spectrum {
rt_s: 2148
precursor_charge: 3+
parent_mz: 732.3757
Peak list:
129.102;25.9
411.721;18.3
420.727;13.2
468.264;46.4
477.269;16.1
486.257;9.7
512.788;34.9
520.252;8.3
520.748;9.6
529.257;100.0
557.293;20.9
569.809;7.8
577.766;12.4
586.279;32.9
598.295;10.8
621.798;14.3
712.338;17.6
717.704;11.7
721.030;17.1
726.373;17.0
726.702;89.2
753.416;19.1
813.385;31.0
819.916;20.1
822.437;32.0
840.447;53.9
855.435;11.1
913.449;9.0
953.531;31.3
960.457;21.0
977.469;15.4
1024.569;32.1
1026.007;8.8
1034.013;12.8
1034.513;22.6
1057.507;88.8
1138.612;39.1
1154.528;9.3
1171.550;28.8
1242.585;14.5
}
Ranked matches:
#1 KLEDAPVSIANPFTNGHQEK: 0.99
Precursor error: +1.6 ppm | Bond coverage: 13 of 19 | Neutral mass: 2194.105 Da | Order not shown by the fragments: E3-D4, P6-V7, G16-K20
Peak labels: 129.102 y1-H2O; 411.721 b8-H2O++; 420.727 b8++; 468.264 b9-H2O++; 477.269 b9++; 486.257 b4; 512.788 b10++; 520.252 y9-H2O++; 520.748 y9-NH3++; 529.257 y9++; 557.293 b5; 569.809 b11++; 577.766 y10-NH3++; 586.279 y10++; 598.295 y5; 621.798 y11++; 712.338 y6; 726.373 precursor-H2O+++; 726.702 precursor-NH3+++; 753.416 b7; 813.385 y7; 819.916 y15++; 822.437 b8-H2O; 840.447 b8; 855.435 y16++; 953.531 b9; 960.457 y8; 977.469 y18++; 1024.569 b10; 1034.013 y19++; 1034.513 y19++ isotope; 1057.507 y9; 1138.612 b11; 1154.528 y10-NH3; 1171.550 y10; 1242.585 y11

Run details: Sample conditions: run type: standard. Fragmentation was carried out by HCD. These are synthetic peptides, not a digest.